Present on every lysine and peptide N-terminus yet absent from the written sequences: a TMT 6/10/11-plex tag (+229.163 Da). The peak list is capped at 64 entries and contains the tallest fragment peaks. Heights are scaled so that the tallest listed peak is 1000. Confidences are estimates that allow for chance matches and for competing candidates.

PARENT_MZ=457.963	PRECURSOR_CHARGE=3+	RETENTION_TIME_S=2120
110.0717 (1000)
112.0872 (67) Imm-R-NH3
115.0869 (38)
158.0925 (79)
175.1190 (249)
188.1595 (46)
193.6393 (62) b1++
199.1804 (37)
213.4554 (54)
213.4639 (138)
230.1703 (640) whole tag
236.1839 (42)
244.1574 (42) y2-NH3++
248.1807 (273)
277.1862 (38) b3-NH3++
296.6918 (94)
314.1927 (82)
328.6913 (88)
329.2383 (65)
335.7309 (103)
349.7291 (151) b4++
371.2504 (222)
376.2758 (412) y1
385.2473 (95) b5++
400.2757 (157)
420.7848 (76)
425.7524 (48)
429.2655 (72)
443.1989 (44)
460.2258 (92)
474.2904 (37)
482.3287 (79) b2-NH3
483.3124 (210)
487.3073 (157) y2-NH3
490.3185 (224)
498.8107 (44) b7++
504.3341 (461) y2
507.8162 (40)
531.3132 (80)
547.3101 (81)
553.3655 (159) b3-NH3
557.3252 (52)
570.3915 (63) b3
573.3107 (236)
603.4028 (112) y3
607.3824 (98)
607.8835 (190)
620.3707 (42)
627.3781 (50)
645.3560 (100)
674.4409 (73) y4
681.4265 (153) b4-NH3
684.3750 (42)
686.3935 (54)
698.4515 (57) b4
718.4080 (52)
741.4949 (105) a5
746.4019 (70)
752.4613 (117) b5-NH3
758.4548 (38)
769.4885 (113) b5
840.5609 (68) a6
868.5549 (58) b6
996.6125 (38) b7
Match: RIAQAVQK
Confidence: 90%
Competing matches: GLRAAAARK - 5%
Calculated mass: 1370.8764 Da
Intensity explained: 41%
Measured neutral mass: 1370.867 Da

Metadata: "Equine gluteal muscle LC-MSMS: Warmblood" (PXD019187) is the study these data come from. Sample source (organism): Equus caballus. The sample: strain: Warmblood; material: gluteus medius muscle; mixed groups: myofibrillar myopathy and control horses in one TMT10 set; extract: RIPA buffer protein extract, tryptic peptides. Peptides were produced with trypsin as the protease. Acquired on Q Exactive HF.